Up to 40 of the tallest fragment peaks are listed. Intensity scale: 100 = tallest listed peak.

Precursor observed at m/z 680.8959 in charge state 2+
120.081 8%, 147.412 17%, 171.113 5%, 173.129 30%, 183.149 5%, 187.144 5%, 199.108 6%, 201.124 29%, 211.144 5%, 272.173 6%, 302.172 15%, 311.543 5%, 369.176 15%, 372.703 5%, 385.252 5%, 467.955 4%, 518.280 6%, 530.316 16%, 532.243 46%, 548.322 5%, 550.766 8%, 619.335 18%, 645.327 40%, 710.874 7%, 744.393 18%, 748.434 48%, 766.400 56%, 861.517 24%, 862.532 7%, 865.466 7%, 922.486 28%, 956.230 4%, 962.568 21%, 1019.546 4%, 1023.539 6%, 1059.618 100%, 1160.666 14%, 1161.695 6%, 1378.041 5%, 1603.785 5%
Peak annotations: 272.173 (y2 +PR) | 385.252 (y3 +L) | 548.322 (y4 +Y) | 748.434 (y6 +SL) | 861.517 (y7 +I) | 962.568 (y8 +T) | 1059.618 (y9 +P) | 530.316 (y9++) | 1160.666 (y10 +T) | 201.124 (b2 +SI) | 302.172 (b3 +T) | 173.129 (a2) | 171.113 (int. TP-CO) | 183.149 (int. LP-CO) | 199.108 (int. TP) | 211.144 (int. LP)
Sequence: SITPTISLYLPR
Confidence: 99%
PTMs: none; Calculated mass: 1359.7762 Da; Mass error: +0.8 ppm; Bonds covered: 8 of 11; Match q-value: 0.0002; Protein's organism: Trichoplusia ni; Residues the ladder does not order: S1-I2, S7-L8, P11-R12

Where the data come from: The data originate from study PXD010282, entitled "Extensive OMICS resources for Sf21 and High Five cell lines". Species listed for the study: Spodoptera frugiperda and Trichoplusia ni. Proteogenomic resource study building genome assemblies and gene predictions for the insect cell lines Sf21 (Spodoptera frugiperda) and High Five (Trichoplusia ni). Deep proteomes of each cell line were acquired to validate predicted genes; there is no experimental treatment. The sample: strain: High Five; material: cells; extract: tryptic peptides, high pH reversed-phase prefractionated; method: MaxQuant Andromeda peak list, HCD FTMS. Enzyme: trypsin. Note that fragments of known charge are reported as if singly charged.